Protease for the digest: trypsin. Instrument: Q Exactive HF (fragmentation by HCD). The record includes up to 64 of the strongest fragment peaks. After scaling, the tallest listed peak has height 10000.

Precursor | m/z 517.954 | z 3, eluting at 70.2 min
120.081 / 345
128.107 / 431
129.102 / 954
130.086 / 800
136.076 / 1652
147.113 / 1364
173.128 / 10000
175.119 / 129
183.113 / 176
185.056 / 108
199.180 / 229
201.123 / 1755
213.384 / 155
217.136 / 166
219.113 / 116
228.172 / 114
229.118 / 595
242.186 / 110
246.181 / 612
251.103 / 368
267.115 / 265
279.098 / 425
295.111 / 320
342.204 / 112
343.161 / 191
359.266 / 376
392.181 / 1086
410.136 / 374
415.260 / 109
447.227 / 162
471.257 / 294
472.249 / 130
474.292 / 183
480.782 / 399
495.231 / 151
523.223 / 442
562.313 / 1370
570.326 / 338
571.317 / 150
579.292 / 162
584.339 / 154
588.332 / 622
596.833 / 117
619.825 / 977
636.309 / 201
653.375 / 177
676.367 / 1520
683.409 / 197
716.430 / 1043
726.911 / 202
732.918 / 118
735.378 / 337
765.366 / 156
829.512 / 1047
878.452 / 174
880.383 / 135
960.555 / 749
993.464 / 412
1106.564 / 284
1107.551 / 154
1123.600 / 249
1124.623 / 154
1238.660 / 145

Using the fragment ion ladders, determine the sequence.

Neutral mass 1550.840 Da (precursor m/z 517.954, 3+).

For the y series, read from the C-terminus and start from water plus a proton (19.018):
y1 147.113: +128.095 = K
y2 246.181: +99.068 = V
y3 359.266: +113.085 = L/I
y4 474.292: +115.026 = D
y5 588.332: +114.040 = N
y6 716.430: +128.098 = K
y7 829.512: +113.082 = L/I
y8 960.555: +131.043 = M
Spacing between the final y ion and MH+: 591.29 = a gap (residues unknown)

Result: <gap 591.29>MLKNDLVK, incomplete where a mass is shown. Any L could be I.

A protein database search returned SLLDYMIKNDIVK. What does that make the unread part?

591.29 Da is SLLDY, whose residues add up to 591.290.
Whole peptide: calculated 1550.838 Da, measured 1550.840.

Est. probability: 0.99
What each peak is:
129.102,y1-H2O
130.086,y1-NH3
136.076,imm(Y)
147.113,y1
173.128,a2
183.113,b2-H2O
201.123,b2
228.172,y2-H2O
229.118,internal LD
242.186,internal IK
246.181,y2
251.103,internal DY-CO
267.115,internal YM-CO
279.098,internal DY
295.111,internal YM
342.204,internal LLD
343.161,internal NDI
359.266,y3
392.181,internal LDY
410.136,internal DYM
415.260,y7^2
471.257,internal IKND
474.292,y4
480.782,y8^2
523.223,internal LDYM
562.313,y9^2
570.326,y5-H2O
588.332,y5
619.825,y10^2
676.367,y11^2
716.430,y6
829.512,y7
960.555,y8